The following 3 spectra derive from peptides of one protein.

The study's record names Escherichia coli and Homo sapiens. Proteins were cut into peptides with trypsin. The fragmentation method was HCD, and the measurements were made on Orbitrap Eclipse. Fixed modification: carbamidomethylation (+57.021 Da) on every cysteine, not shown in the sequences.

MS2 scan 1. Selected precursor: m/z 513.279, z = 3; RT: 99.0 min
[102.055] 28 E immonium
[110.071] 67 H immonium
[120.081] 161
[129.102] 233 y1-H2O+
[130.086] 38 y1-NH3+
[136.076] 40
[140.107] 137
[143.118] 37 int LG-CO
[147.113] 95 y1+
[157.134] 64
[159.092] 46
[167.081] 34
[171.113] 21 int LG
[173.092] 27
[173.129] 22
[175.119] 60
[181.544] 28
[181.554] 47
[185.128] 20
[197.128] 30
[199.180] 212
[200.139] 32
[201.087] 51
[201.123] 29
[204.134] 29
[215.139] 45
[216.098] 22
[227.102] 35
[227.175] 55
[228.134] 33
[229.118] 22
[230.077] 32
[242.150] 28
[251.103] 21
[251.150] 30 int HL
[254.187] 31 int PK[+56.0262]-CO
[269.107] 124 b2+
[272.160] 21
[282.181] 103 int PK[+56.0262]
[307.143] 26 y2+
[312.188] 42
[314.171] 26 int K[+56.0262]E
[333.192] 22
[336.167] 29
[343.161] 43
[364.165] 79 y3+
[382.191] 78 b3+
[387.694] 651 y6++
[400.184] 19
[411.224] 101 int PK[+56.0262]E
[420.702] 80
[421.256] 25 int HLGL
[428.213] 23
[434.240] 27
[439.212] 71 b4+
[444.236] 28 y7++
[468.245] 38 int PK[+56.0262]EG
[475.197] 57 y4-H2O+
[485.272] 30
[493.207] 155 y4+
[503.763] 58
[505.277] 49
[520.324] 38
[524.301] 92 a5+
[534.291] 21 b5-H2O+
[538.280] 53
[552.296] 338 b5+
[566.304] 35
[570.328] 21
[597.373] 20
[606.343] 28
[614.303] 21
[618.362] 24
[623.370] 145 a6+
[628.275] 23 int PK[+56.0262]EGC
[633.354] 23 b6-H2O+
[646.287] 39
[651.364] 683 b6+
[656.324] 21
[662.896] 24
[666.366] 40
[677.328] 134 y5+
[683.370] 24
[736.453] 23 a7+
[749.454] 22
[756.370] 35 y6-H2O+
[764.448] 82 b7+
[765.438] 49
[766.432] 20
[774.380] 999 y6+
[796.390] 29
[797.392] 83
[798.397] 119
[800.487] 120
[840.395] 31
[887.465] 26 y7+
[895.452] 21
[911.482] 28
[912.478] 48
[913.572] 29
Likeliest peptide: MHLGLVIPK[+56.0262]EGCK - 0.90

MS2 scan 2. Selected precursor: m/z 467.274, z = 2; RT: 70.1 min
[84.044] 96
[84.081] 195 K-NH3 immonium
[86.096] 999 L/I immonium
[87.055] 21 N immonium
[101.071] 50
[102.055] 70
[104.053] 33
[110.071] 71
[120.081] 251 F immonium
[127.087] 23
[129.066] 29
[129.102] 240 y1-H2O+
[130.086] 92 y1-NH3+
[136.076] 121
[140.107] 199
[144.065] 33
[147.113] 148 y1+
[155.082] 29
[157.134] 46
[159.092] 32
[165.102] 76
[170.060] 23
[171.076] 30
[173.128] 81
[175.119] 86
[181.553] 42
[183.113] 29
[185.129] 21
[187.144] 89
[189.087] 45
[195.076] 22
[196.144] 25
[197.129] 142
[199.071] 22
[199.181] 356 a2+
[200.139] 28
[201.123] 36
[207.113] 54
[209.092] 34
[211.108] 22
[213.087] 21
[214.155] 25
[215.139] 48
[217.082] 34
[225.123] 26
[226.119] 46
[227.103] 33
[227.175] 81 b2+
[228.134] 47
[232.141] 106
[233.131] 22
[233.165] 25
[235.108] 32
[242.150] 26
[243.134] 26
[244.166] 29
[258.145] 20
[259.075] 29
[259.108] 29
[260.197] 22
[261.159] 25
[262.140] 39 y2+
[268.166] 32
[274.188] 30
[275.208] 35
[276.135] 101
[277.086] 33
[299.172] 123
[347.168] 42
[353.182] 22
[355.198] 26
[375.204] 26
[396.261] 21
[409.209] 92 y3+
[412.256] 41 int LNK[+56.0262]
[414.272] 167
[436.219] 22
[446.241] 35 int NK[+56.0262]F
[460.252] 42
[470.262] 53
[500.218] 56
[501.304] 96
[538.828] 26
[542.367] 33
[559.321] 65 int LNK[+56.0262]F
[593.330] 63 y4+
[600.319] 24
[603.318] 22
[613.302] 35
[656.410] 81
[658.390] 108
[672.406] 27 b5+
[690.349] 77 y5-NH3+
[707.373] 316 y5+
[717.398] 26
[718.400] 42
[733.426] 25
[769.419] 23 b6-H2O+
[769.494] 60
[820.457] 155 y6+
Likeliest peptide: LLNK[+56.0262]FDK - 0.90

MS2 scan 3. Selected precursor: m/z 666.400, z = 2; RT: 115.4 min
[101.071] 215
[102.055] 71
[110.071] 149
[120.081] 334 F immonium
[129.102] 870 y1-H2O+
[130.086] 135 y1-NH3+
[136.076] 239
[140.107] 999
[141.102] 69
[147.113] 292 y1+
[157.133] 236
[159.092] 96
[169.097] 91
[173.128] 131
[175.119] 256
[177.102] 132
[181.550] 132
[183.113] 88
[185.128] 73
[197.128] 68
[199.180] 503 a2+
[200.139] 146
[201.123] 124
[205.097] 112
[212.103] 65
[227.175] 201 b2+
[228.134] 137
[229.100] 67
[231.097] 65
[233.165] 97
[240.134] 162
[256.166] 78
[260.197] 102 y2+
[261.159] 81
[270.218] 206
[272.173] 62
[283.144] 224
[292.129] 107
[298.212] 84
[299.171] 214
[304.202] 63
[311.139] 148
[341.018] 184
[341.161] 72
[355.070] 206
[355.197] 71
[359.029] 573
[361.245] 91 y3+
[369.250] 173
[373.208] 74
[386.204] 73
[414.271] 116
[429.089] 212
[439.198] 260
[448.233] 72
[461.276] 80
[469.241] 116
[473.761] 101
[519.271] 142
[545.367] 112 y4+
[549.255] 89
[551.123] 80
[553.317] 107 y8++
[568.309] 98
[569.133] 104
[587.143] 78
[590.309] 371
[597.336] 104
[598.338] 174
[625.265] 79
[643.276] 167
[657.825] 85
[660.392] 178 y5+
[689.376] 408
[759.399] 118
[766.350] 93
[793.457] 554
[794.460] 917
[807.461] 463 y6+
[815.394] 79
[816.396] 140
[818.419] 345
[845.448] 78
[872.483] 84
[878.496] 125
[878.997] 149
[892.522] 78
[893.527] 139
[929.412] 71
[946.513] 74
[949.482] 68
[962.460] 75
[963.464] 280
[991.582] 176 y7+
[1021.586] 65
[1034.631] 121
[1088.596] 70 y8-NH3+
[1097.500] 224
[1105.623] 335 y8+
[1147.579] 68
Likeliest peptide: LLNK[+56.0262]FDK[+56.0262]TIK - 0.90

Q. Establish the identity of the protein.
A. Aspartyl/asparaginyl beta-hydroxylase (ASPH, Q12797, Homo sapiens).

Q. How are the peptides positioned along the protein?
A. LLNKFDK (333-339), LLNKFDKTIK (333-342), MHLGLVIPKEGCK (689-701).

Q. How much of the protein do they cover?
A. 23 of the 758 residues, or 3%.